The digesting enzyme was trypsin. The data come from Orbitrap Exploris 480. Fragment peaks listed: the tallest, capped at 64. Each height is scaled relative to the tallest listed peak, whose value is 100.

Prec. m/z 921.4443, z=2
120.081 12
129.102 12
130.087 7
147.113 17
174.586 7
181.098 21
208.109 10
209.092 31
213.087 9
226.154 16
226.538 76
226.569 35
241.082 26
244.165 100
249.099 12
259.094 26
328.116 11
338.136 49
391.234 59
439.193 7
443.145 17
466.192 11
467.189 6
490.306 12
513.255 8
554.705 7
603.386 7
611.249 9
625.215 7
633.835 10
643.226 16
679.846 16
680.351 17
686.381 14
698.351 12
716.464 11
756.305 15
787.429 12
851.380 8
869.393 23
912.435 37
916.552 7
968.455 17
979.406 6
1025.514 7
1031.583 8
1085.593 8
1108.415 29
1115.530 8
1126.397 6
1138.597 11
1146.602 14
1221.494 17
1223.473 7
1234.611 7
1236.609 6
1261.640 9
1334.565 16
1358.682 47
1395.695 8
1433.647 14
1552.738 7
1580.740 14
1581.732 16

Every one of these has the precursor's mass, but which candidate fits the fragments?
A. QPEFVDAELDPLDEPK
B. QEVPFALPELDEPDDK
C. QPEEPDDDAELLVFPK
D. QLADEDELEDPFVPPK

Choice C (QPEEPDDDAELLVFPK). Matched b and y ions by option: 2 for A, 2 for B, 12 for C and 2 for D.

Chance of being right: 99%
Peak assignments: 120.08 (imm. F); 129.10 (y1-H2O); 130.09 (y1-NH3); 147.11 (y1); 208.11 (b2-H2O); 209.09 (b2-NH3); 213.09 (int. PD); 226.15 (y2-H2O); 241.08 (int. EE-H2O); 244.17 (y2); 259.09 (int. EE); 328.12 (int. PDD); 338.14 (b3-NH3); 391.23 (y3); 443.15 (int. PDDD); 466.19 (b4-H2O); 490.31 (y4); 603.39 (y5); 643.23 (int. PDDDAE); 679.85 (y12++); 680.35 (y12++ iso1); 716.46 (y6); 912.44 (prec-H2O++); 916.55 (y8); 1031.58 (y9); 1108.42 (b10-H2O); 1146.60 (y10); 1221.49 (b11-H2O); 1261.64 (y11); 1334.57 (b12-H2O); 1358.68 (y12); 1433.65 (b13-H2O)